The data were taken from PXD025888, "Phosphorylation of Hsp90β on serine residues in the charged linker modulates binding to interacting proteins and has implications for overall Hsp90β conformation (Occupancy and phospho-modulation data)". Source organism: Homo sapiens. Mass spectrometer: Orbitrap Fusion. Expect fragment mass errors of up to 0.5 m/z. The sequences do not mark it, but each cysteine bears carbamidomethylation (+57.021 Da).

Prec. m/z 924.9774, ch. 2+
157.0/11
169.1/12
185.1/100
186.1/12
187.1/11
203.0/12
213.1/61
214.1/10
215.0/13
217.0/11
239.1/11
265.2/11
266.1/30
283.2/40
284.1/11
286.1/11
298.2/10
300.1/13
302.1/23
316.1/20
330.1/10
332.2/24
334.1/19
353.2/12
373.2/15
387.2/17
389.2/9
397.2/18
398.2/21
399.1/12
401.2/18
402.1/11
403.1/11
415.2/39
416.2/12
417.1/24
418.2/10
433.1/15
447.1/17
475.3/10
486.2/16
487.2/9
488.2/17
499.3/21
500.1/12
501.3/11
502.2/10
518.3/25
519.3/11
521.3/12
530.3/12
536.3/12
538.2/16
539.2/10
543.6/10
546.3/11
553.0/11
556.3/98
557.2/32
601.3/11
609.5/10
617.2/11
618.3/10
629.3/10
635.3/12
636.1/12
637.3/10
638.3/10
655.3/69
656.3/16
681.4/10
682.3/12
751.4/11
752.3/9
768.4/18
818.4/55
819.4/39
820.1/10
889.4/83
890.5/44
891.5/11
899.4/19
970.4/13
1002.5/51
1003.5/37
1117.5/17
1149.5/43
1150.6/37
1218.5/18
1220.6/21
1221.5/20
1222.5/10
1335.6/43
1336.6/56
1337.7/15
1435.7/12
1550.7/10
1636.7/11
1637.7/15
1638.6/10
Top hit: VLSDVDAFIAYVGTDQK[Label:13C(6)15N(2)]
Est. probability: 0.99
PTMs: a heavy SILAC label on K17
Chemical formula: C77[13C]6H129N17[15N]2O28
Precursor mass error: +0.3 ppm
Species: Homo sapiens
Neutral mass: 1847.940 Da
What each peak is: 185.1 is a2; 213.1 is b2; 265.2 is y2-H2O; 266.1 is y2-NH3; 283.2 is y2; 300.1 is b3; 387.2 is a4; 397.2 is b4-H2O; 398.2 is y3; 415.2 is b4; 416.2 is b4 13C; 486.2 is a5; 499.3 is y4; 556.3 is y5; 557.2 is y5 13C; 601.3 is a6; 629.3 is b6; 638.3 is y6-NH3; 655.3 is y6; 656.3 is y6 13C; 682.3 is b7-H2O; 818.4 is y7; 889.4 is y8; 890.5 is y8 13C; 1002.5 is y9; 1003.5 is y9 13C; 1149.5 is y10; 1150.6 is y10 13C; 1220.6 is y11; 1221.5 is y11 13C; 1335.6 is y12; 1636.7 is y15